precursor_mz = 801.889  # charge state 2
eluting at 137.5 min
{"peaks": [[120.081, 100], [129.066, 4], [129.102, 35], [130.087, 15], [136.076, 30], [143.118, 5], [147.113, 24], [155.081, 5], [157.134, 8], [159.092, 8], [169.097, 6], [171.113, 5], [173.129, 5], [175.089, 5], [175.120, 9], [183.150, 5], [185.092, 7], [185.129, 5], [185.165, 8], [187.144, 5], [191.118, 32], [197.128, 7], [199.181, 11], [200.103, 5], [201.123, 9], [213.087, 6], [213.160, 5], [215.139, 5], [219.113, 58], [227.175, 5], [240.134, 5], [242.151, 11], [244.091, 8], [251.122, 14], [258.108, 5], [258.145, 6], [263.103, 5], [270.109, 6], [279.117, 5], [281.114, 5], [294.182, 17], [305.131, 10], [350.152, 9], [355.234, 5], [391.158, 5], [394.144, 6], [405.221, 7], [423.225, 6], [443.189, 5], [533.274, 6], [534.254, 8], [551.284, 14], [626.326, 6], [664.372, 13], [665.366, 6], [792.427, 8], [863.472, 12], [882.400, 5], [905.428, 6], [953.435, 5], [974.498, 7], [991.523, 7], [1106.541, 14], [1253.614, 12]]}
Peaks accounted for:
mz,ion
147.113,y1 +K
294.182,y2 +F
423.225,y3 +E
551.284,y4 +Q
664.372,y5 +I
792.427,y6 +Q
863.472,y7 +A
991.523,y8 +Q
1106.541,y9 +D
1253.614,y10 +F
219.113,b2 +FA
350.152,b3 +M
129.102,y1-18
130.087,y1-17
533.274,y4-18
534.254,y4-17
974.498,y8-17
191.118,a2
200.103,internal-QA
242.151,internal-QI
244.091,internal-DQ
251.122,internal-MF-28
258.108,internal-QE
263.103,internal-FD
279.117,internal-MF
394.144,internal-MFD
443.189,internal-DQAQ
120.081,imm(F)
Match: FAMFDQAQIQEFK
Match confidence: high, 99%
Close rivals: -
Mods: none | Elemental formula: C74H107N17O21S | Calculated mass: 1601.7548 Da | Backbone bonds with an ion: 11 of 12 | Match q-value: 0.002 | Protein match: Myosin regulatory light chain (mlc-4, Q09510) | Observed mass: 1601.763 Da | Cleavage: one end was not made by the enzyme

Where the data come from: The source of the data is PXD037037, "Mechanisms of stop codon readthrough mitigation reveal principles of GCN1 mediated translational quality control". Species in the dataset: Caenorhabditis elegans and Homo sapiens. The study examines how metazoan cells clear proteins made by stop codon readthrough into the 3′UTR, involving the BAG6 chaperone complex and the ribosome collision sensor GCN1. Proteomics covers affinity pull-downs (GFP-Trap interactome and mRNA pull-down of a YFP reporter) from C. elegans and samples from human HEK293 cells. The digestion used trypsin. The measurements used Q Exactive HF as the mass spectrometer and HCD for fragmentation.